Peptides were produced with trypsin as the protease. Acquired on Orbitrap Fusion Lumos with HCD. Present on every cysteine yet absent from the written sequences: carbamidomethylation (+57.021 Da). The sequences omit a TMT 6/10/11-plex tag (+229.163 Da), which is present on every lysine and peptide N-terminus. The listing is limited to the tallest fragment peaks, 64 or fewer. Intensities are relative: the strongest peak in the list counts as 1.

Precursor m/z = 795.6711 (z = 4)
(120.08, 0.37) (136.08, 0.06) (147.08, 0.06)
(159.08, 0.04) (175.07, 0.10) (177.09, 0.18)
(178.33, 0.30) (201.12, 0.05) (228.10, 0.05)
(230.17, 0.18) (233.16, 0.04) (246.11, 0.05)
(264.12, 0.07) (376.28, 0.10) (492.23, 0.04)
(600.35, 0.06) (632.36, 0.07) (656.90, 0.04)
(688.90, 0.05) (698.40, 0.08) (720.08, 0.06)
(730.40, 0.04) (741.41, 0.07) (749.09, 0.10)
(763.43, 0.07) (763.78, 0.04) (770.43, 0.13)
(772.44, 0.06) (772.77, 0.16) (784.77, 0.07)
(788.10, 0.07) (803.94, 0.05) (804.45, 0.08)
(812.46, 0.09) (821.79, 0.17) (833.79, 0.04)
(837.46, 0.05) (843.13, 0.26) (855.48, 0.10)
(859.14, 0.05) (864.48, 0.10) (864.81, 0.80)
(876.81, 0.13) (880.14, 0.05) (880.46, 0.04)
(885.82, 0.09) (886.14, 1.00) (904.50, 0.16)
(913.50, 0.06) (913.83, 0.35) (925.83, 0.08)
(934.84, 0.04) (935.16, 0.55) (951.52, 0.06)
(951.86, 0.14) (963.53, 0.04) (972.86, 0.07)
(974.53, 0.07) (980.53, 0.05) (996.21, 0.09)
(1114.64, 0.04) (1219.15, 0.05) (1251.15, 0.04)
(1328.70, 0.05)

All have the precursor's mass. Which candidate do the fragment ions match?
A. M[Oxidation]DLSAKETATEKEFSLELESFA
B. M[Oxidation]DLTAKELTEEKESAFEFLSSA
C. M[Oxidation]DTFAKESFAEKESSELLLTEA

M[Oxidation]DLTAKELTEEKESAFEFLSSA, candidate B. The b and y ion matches total 3 for A, 14 for B and 2 for C.

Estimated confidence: secure
Peak identities: {"177.09": "y2 +SA", "264.12": "y3 +S", "492.23": "b2 +M[Oxidation]D", "632.36": "b7^2", "688.90": "b8^2 +L", "803.94": "b10^2 +TE", "698.40": "b12^3 +EK", "741.41": "b13^3 +E", "770.43": "b14^3 +S", "843.13": "b16^3 +AF", "1328.70": "b17^2 +E", "886.14": "b17^3", "935.16": "b18^3 +F", "972.86": "b19^3 +L", "159.08": "y2-H2O", "246.11": "y3-H2O", "147.08": "internal-SS-CO", "175.07": "internal-SS", "201.12": "internal-LS", "120.08": "Imm-F", "230.17": "tag ion", "804.45": "b10^2 isotope"}